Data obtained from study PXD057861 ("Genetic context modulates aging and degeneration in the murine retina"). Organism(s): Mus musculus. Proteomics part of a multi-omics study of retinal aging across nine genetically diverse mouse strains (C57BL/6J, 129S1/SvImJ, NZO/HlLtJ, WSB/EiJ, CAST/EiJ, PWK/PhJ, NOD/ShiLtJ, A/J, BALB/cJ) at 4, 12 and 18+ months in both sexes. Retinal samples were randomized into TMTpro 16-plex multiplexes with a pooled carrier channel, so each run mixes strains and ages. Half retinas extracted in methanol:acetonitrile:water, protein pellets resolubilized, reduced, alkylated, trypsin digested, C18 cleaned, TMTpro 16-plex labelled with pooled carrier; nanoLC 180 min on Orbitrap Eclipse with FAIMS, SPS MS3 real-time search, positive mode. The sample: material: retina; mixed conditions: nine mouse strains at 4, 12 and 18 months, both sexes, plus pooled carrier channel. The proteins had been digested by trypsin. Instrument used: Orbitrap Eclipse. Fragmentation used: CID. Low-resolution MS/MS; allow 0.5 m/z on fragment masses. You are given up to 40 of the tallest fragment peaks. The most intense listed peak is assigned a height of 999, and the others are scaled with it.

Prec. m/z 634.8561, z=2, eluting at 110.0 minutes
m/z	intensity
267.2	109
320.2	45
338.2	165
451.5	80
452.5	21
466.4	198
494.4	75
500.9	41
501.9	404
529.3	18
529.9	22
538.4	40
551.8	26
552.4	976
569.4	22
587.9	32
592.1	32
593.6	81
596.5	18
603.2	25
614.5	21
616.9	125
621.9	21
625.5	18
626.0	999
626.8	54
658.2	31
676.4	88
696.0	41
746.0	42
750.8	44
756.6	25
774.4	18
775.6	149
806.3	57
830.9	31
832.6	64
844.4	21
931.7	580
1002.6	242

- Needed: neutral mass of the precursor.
  First m/z − 1.00728, then × 2: 1267.698 Da.

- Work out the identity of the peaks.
  267.2: y2+, 338.2: y3+, 494.4: y5+, 593.6: y6+, 676.4: b3+, 775.6: b4+, 832.6: b5+, 931.7: b6+, 1002.6: b7+, 320.2: y3-H2O+, 626.0: prec-H2O++

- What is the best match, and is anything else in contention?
  [+304.2071]-EEIVGVATF [0.99]

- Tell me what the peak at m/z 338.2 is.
  The m/z 338.2 peak is y3+, meaning the last 3 residues (ATF), charge 1+.